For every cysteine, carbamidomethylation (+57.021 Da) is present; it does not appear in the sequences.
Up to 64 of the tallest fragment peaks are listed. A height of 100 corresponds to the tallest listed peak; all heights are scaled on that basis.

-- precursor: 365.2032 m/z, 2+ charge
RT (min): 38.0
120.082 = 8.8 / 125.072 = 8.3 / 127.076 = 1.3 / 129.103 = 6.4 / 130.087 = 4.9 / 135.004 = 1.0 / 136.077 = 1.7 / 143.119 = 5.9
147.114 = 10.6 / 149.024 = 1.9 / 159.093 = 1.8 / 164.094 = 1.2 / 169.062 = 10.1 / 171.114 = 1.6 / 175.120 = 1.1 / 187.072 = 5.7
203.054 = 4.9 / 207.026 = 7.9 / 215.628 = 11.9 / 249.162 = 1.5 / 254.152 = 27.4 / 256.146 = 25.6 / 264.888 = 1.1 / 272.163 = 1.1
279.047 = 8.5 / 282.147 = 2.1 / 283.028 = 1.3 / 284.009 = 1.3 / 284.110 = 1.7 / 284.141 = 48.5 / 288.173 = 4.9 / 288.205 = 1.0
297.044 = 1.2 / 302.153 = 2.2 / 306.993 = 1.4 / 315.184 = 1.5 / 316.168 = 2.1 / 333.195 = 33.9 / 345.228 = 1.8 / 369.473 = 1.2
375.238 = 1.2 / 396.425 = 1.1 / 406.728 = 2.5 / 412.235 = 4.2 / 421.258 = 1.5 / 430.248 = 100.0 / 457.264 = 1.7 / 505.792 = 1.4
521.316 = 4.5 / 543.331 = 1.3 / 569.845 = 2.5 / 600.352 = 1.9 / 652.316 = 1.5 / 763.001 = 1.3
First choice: EGIPWK, firm
Molecular formula: C35H52N8O9; Source protein: Unconventional myosin-Id (MYO1D, O94832); Residues: 426-431; Observed mass: 728.392 Da; Stretches of unproven order: none
Peak assignments:
| m/z | ion |
|---|---|
| 430.248 | y3 |
| 284.141 | int(PW) |
| 333.195 | y2 |
| 256.146 | int(PW-CO) |
| 147.114 | y1 |
| 169.062 | b2-H2O |
| 129.103 | y1-H2O |
| 143.119 | int(GI-CO) |
| 187.072 | b2 |
| 130.087 | y1-NH3 |
| 412.235 | y3-H2O |
| 282.147 | b3-H2O |
| 316.168 | y2-NH3 |
| 600.352 | y5 |
| 159.093 | imm(W) |
| 171.114 | int(GI) |
| 315.184 | y2-H2O |
| 543.331 | y4 |
| 272.163 | a3 |

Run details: Sample source (organism): Homo sapiens. The sample was digested using trypsin. Fragmentation was done with HCD.